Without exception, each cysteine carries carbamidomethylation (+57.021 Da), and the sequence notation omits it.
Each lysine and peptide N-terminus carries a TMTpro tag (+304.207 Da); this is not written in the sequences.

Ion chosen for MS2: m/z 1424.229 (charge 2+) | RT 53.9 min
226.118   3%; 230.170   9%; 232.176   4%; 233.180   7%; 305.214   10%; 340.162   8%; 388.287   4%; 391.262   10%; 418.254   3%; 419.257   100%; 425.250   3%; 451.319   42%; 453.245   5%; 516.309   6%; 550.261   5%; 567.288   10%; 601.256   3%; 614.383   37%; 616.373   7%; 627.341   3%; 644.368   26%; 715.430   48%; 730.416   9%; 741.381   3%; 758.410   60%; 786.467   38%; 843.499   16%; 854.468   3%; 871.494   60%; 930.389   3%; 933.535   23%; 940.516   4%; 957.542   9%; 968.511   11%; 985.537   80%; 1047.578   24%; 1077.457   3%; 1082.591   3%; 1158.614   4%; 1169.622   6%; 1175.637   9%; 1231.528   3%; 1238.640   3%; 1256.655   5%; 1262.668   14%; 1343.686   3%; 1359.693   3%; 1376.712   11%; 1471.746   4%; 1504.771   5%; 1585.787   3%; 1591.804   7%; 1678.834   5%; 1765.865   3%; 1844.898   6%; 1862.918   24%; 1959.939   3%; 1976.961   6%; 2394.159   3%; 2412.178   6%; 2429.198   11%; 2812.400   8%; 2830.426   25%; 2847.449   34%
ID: NPQNINPSSSQNSQNFATYK [99%]
Formula: C110[13C]14H193N31[15N]4O41
Explained intensity: 91%
Bond coverage: 19 of 19
Protein: Glutamate receptor 2 (Gria2, P19491)
Protein positions: 851-870
Measured neutral mass: 2846.443 Da
Order taken from the database: none
Peak identities: 226.118: internal PQ, 305.214: cleaved tag, 340.162: internal PQN, 391.262: a1, 419.257: b1, 451.319: y1, 453.245: internal PQNI, 516.309: b2, 567.288: internal PQNIN, 601.256: internal PSSSQN, 614.383: y2, 616.373: a3, 627.341: b3-NH3, 644.368: b3, 715.430: y3, 730.416: a4, 741.381: b4-NH3, 758.410: b4, 786.467: y4, 843.499: a5, 854.468: b5-NH3, 871.494: b5, 933.535: y5, 957.542: a6, 968.511: b6-NH3, 985.537: b6, 1047.578: y6, 1082.591: b7, 1158.614: y7-NH3, 1169.622: b8, 1175.637: y7, 1238.640: b9-H2O, 1256.655: b9, 1262.668: y8, 1343.686: b10, 1359.693: y9-NH3, 1376.712: y9, 1471.746: b11, 1504.771: y10, 1585.787: b12, 1591.804: y11, 1678.834: y12, 1765.865: y13, 1844.898: y14-H2O, 1862.918: y14, 1959.939: y15-NH3, 1976.961: y15, 2412.178: y19-NH3, 2429.198: y19, 2847.449: parent

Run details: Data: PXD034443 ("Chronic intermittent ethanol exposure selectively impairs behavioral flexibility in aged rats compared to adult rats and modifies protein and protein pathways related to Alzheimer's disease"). Origin (species): Rattus norvegicus. Sample conditions: material: hippocampus; time: aged (70 weeks old at start); tmt mix: ethanol gavage and water gavage rats; fraction: 17. Peptides were produced with trypsin as the protease. Spectrometer: Q Exactive HF.